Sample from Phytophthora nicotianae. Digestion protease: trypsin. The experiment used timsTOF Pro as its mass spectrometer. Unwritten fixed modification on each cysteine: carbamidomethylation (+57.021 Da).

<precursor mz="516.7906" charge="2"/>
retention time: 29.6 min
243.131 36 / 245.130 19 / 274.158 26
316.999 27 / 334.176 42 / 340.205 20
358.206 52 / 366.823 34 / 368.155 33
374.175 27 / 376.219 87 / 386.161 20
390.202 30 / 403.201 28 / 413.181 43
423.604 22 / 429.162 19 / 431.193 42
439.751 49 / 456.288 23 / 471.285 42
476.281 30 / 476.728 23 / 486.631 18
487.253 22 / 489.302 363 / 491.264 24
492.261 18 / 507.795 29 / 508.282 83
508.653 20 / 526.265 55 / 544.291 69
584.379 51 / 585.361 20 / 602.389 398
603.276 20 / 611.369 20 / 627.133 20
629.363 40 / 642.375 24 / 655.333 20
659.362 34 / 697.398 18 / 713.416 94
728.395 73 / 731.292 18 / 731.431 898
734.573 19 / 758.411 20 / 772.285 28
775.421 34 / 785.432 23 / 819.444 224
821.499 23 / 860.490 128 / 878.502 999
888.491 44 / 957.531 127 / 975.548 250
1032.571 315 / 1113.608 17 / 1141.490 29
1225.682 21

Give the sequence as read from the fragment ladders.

A precursor at m/z 516.7906 with charge 2+ means a neutral mass of 1031.567 Da.

y series, read from the C-terminus, starting from water plus a proton (19.018):
y? 376.219: +357.201 = an open gap
y? 489.302: +113.083 = L/I
y? 602.389: +113.087 = L/I
y? 731.431: +129.042 = E
y? 878.502: +147.071 = F
y? 975.548: +97.046 = P
From the last y ion to the whole peptide (MH+): 57.03 = G

Beginning at a proton (1.007), read the b ions from the N-terminus:
b? 431.193: +430.186 = an open gap
b? 785.432: +354.239 = an open gap
Subtracting water and the last b ion from MH+: 229.13 = a gap that could be K + T

The complement of y 376.219 lies 128.07 from b 785.432: Q

These steps get as far as GPFELLQ[229.13], leaving the gaps open. L = Leu or Ile.

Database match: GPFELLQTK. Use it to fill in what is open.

229.13 = TK (calculated 229.143)
Whole peptide: calculated 1031.565 Da, measured 1031.567.

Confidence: 0.99
Interpreted peaks: int. PF at 245.13, a3 at 274.16, y3-H2O at 358.21, y3 at 376.22, int. FEL at 390.20, a4 at 403.20, b4-H2O at 413.18, b4 at 431.19, y7^2+ at 439.75, y4-H2O at 471.29, int. PFEL at 487.25, y4 at 489.30, parent-NH3^2+ at 508.28, b5-H2O at 526.27, y5-H2O at 584.38, y5-NH3 at 585.36, y5 at 602.39, y6-H2O at 713.42, int. PFELLQ at 728.40, y6 at 731.43, b7 at 785.43, y7-H2O at 860.49, y7 at 878.50, y8-H2O at 957.53, y8 at 975.55, parent at 1032.57